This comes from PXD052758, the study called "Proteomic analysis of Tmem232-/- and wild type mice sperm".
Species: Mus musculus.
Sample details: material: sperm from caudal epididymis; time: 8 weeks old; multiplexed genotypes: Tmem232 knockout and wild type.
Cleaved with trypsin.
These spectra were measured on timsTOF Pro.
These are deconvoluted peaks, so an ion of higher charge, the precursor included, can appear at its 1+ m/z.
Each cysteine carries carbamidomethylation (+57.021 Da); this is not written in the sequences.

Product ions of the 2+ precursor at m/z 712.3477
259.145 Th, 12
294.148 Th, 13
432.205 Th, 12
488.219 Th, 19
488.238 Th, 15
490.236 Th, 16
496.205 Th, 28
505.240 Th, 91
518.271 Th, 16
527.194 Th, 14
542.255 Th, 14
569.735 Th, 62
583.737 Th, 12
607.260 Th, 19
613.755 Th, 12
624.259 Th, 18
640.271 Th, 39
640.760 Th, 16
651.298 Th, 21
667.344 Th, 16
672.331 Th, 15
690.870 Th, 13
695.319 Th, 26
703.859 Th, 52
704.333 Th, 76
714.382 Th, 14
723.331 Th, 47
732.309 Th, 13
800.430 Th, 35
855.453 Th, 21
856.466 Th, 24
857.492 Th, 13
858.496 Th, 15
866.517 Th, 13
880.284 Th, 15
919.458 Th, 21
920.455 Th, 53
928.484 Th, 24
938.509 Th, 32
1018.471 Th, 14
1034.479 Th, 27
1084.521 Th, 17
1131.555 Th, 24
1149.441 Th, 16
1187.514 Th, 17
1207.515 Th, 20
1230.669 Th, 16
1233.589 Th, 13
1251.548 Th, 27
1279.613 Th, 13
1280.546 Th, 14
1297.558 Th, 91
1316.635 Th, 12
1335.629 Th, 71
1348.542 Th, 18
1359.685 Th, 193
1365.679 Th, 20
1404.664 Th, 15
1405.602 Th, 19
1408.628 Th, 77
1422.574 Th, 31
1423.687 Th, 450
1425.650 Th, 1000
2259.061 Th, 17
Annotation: precursor at 1423.687 | b4 at 505.240 | y6 at 723.331 | b7 at 800.430 | y4 at 496.205 | y9 at 1034.479 | b8 at 928.484 | y8-64 at 855.453 | y8 at 919.458 | y5 at 624.259 | y10-64 at 1084.521 | y2 at 294.148 | b2-17 at 259.145 | y4-64 at 432.205
Top hit: KFNDPVVQSDM[+15.9949]K [90%]
Formula: C61H98N16O21S | Monoisotopic mass: 1422.6813 Da | Precursor mass error: -0.3 ppm | Share of listed intensity explained: 25% | Backbone bonds with an ion: 6 of 11 | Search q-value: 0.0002 | Precursor neutral mass: 1422.681 Da | Order taken from the database: K1-N3, P5-V6, S9-D10, M11-K12